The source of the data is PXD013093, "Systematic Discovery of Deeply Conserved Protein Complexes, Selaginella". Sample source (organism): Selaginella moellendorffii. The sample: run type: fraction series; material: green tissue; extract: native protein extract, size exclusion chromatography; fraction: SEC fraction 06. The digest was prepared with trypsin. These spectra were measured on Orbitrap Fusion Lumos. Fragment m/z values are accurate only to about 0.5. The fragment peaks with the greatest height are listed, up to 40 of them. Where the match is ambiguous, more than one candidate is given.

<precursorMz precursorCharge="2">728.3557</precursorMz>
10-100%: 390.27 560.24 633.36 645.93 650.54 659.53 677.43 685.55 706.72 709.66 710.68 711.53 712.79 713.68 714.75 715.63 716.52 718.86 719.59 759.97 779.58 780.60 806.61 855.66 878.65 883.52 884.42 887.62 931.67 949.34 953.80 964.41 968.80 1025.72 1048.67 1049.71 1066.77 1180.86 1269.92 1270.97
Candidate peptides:
#1 SVDEFVEFLNEK (confidence 99%)
Theoretical neutral mass: 1454.6929 Da
Bond coverage: 8 of 11
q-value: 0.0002
Assignments:
y3: 390.27
y5: 650.54
y6: 779.58
y7: 878.65
y8: 1025.72
y10: 1269.92
b6: 677.43
b7: 806.61
b8: 953.80
b9: 1066.77
b10: 1180.86
b5-18: 560.24
b9-18: 1048.67
precursor-18^2: 719.59
y6 M+1: 780.60
b9-18 M+1: 1049.71
y10 M+1: 1270.97